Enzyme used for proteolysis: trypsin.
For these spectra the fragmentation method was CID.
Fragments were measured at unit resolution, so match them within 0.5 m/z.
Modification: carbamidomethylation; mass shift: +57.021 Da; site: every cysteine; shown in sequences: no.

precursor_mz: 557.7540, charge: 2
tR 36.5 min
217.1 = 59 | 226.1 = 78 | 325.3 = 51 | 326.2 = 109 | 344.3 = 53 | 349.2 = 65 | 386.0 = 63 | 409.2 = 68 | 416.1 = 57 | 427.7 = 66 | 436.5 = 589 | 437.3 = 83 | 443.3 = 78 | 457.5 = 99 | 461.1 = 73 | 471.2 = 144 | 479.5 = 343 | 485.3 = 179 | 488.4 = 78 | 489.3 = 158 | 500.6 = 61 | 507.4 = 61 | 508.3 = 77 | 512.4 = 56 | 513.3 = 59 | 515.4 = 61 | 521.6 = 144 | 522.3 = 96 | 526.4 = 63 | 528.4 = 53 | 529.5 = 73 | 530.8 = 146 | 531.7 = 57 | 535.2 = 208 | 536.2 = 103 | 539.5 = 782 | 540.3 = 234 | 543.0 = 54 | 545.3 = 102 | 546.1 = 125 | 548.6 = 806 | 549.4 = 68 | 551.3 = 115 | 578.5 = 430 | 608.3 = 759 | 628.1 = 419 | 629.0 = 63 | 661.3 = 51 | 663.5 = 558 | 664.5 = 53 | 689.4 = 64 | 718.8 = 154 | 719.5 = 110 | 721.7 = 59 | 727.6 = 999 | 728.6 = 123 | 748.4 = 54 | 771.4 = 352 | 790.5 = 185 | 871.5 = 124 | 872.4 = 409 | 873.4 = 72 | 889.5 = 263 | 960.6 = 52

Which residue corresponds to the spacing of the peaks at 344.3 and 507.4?
The spacing of 163.1 matches tyrosine (Y), whose residue mass is 163.1.

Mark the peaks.
548.6 (parent-H2O++); 608.3 (y6+); 436.5 (y4+ or y8++); 872.4 (y8+); 771.4 (y7+); 489.3 (b4-H2O+); 551.3 (y5+); 326.2 (b3-H2O+); 873.4 (y8+ isotope); 349.2 (y3+); 507.4 (b4+); 748.4 (b7-H2O+); 344.3 (b3+); 661.3 (b6-H2O+)

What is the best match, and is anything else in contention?
* ELTYGDSSSR (prob. 0.99)

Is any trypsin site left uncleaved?
Count: 0.

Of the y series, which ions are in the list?
y3, y5, y6, y7 and y8.

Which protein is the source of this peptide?
Peroxide-responsive repressor PerR (perR, Q9RQL3), residues 80 to 89.